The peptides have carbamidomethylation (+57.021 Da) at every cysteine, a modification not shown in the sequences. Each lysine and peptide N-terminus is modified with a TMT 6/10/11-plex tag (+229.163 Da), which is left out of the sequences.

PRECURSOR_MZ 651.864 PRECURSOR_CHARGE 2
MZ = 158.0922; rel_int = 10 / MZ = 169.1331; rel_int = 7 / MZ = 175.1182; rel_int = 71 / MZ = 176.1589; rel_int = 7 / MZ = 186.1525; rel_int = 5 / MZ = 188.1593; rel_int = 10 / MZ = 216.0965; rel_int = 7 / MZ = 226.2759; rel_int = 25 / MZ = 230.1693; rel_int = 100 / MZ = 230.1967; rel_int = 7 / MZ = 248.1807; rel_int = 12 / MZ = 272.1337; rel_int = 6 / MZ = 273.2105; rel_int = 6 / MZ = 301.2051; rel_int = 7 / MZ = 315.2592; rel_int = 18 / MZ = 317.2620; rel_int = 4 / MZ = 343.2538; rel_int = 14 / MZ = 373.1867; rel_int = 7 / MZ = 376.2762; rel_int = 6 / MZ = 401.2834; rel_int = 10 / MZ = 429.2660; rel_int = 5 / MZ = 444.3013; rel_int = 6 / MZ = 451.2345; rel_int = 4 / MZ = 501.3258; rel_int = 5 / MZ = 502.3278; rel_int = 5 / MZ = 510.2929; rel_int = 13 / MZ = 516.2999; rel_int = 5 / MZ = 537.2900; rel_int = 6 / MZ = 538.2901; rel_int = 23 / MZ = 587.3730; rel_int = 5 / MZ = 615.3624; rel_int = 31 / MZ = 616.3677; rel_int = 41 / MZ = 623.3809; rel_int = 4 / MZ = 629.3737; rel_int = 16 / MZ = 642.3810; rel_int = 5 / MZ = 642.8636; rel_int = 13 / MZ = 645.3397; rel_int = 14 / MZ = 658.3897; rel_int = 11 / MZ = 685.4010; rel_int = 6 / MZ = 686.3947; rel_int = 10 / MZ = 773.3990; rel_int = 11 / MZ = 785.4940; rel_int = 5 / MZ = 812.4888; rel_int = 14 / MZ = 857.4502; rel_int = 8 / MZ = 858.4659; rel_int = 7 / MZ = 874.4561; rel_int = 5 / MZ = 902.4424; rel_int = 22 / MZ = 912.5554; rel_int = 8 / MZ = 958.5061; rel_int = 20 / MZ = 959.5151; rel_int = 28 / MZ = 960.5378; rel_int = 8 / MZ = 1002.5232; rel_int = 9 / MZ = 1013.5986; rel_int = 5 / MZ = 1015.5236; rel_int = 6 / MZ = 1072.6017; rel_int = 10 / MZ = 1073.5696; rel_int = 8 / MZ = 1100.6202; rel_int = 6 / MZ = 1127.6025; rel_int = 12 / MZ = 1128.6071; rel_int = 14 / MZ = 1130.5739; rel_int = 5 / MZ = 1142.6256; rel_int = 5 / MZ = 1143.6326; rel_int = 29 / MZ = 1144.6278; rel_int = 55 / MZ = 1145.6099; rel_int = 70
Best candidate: AGASEQELLR (confidence 99%)
Chemical formula: C52[13C]4H96N15[15N]O19; Monoisotopic mass: 1301.7142 Da; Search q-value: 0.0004; Source protein: Molybdenum cofactor biosynthesis protein 1 (MOCS1, Q9NZB8); Protein positions: 344-353; Species: Homo sapiens; Order not shown by the fragments: G2-A3
Assigned peaks:
230.1693,cleaved tag
175.1182,y1
902.4424,b7
1128.6071,b9
645.3397,b5
642.8636,p-H2O(2+)
773.3990,b6
658.3897,y5
158.0922,y1-NH3
401.2834,y3
1002.5232,y9
857.4502,y7-NH3
216.0965,internal GAS
301.2051,b1
273.2105,a1
1015.5236,b8
1100.6202,a9
874.4561,y7
429.2660,b3
516.2999,b4

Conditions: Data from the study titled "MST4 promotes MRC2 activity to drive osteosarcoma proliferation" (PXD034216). The sample was sourced from Homo sapiens. Conditions of this sample: strain: SaOS-2; material: osteosarcoma cells; tmt mix: MST4 overexpression and empty vector control, three replicates each. Enzyme: trypsin. Spectra were recorded on Orbitrap Fusion using HCD fragmentation.